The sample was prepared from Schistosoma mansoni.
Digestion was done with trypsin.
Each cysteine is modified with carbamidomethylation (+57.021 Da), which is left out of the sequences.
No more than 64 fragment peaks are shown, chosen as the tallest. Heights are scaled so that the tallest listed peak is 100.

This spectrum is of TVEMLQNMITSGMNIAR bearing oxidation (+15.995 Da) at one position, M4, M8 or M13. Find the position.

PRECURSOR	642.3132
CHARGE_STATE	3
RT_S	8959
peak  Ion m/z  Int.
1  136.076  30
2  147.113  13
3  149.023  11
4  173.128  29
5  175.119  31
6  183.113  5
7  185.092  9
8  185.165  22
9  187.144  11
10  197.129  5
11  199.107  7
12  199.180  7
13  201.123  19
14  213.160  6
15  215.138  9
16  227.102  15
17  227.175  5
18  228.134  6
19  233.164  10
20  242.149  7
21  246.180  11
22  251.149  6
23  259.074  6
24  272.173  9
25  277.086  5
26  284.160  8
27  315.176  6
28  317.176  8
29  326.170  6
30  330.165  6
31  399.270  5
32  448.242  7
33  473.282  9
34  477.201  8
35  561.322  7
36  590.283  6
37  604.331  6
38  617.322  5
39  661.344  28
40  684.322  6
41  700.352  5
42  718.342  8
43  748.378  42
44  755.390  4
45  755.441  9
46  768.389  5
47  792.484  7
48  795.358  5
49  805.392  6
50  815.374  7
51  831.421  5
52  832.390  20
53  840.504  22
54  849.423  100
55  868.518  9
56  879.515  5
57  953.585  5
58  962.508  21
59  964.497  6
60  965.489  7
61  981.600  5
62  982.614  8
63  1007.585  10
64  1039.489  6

Answer: M4 (TVEM[+15.9949]LQNMITSGMNIAR). Fits M4, not M8: b4 at 477.201, b5 at 590.283 and b6 at 718.342. M4 accounts for y6 at 661.344, y7 at 748.378 and y8 at 849.423, which M13 cannot do.

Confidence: 0.99
Fragment matches:
173.128  a2
175.119  y1
183.113  b2-H2O
187.144  internal IT-CO
197.129  internal IT-H2O
201.123  b2
215.138  internal IT
228.134  internal NI
242.149  internal LQ
259.074  internal EM[+15.9949]-H2O
277.086  internal EM[+15.9949]
330.165  b3
473.282  y4
477.201  b4
590.283  b5
661.344  y6
718.342  b6
748.378  y7
768.389  b7-CH4SO
831.421  y8-H2O
832.390  b7
849.423  y8
962.508  y9